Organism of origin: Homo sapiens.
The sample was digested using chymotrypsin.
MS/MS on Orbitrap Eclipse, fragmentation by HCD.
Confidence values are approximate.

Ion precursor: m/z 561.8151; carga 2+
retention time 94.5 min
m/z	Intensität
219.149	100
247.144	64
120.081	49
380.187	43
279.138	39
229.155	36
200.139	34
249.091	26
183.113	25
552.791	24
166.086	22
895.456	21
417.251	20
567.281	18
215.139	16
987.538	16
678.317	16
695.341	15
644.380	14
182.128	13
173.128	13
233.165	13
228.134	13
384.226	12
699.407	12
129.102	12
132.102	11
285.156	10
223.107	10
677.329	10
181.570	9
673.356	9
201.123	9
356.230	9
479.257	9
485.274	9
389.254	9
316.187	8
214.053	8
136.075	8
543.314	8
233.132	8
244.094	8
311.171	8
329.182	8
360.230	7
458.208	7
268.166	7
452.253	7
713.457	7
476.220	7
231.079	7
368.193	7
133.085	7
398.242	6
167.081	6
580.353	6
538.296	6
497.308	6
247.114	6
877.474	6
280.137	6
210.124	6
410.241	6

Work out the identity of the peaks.
y1 132.102, y2 279.138, y3 380.187, y4 479.257, b2 247.144, b3 360.230, b4 417.251, b7 644.380, y2-CH4SO 215.139, y3-CH4SO 316.187, y6-CH4SO 543.314, y8-CH4SO 699.407, a2 219.149, a4 389.254, int. VGA 228.134, int. GVGA 285.156, int. GAVT 329.182, F immonium 120.081

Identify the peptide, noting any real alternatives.
VFIGVGAVTM(+15.99)L
Est. probability: 0.99

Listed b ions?
b2, b3, b4 and b7.